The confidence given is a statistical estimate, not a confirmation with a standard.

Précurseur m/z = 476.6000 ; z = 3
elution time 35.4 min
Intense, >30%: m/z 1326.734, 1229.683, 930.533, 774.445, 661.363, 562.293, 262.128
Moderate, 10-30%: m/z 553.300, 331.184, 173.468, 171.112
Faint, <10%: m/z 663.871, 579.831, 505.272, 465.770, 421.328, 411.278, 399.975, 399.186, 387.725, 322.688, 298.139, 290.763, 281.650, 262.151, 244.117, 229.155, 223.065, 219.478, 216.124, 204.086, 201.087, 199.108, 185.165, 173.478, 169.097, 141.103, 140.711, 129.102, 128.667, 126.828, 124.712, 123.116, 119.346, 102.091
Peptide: TPAEVGVLVGKDRS [confident, 99%]
Modifications: none
Precursor error: +0.1 ppm
Intensity explained: 72%
Protein's organism: Homo sapiens
Observed mass: 1426.778 Da
Peak assignments: [(262.151, "y2"), (505.272, "y4"), (562.293, "y5"), (281.650, "y5 2+"), (661.363, "y6"), (331.184, "y6 2+"), (774.445, "y7"), (387.725, "y7 2+"), (930.533, "y9"), (465.770, "y9 2+"), (579.831, "y11 2+"), (1229.683, "y12"), (1326.734, "y13"), (663.871, "y13 2+"), (199.108, "b2"), (399.186, "b4"), (171.112, "a2"), (141.103, "internal-PA-CO"), (169.097, "internal-PA"), (201.087, "internal-AE"), (298.139, "internal-PAE"), (553.300, "internal-PAEVGV")]

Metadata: Derived from Homo sapiens. Cells lysed, HLA-DQ purified with anti-DQ antibody (SPV-L3), peptides eluted with acetic acid, RP-HPLC fractionated, concatenated fractions analysed by nanoLC on Orbitrap Fusion, data-dependent acquisition. The sample: material: B lymphoblastoid cells (EBV-transformed), HLA-DQ8 immunopurified peptides; extract: anti-HLA-DQ immunoaffinity, acid elution. Protease digestion: not performed. Data acquired on Orbitrap Fusion.